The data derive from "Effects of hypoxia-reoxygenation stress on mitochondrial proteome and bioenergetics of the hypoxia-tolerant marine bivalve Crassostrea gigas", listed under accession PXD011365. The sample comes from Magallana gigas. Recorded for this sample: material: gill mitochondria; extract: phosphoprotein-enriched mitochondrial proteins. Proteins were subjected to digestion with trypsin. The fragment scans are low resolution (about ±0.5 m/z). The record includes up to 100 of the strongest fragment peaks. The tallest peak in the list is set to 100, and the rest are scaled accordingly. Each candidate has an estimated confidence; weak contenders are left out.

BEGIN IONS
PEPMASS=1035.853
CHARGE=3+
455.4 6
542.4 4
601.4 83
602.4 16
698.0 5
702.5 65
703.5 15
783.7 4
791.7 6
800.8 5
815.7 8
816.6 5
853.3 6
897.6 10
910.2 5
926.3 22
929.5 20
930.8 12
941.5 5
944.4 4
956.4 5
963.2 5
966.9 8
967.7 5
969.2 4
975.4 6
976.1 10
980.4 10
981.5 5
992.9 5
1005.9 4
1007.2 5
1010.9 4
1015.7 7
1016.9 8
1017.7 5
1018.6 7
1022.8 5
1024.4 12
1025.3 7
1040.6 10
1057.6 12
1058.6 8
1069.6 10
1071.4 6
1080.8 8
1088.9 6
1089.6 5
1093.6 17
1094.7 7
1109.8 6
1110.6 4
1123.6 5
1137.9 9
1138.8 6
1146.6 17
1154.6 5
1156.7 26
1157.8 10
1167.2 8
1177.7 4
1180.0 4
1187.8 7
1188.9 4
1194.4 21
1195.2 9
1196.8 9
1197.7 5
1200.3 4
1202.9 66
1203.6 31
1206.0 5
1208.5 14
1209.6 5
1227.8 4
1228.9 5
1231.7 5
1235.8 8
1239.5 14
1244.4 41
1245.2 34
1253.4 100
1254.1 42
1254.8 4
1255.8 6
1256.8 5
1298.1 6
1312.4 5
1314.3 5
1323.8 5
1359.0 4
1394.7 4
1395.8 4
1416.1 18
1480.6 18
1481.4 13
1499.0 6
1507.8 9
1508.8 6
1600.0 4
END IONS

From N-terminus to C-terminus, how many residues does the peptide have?
Length: 26 residues.

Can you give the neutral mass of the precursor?
3104.537 Da [(m/z − 1.00728) × 3].

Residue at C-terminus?
Lysine, written K.

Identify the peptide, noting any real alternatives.
- AELEKDYMIDWITNQVVQNITPDLEK [99%]

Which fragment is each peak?
1253.4 [b_21++] | 601.4 [y_5+] | 1202.9 [b_20++] | 702.5 [y_6+] | 1244.4 [b_21-H2O++] | 1156.7 [y_10+] | 926.3 [b_15++] | 929.5 [y_8+] | 1480.6 [b_25++] | 1416.1 [b_24++] | 1093.6 [b_9+] | 602.4 [y_5+ 13C] | 703.5 [y_6+ 13C] | 1208.5 [b_10+] | 1057.6 [y_9+] | 1040.6 [y_9-NH3+] | 1157.8 [y_10+ 13C] | 980.4 [b_8+] | 1507.8 [b_12+] | 1058.6 [y_9+ 13C] | 1094.7 [b_9+ 13C] | 1255.8 [y_11+] | 1007.2 [y_17++] | 1256.8 [y_11+ 13C] | 981.5 [b_8+ 13C] | 1209.6 [b_10+ 13C] | 1394.7 [b_11+] | 1395.8 [b_11+ 13C]

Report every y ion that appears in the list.
y5, y6, y8, y9, y10, y11 and y17.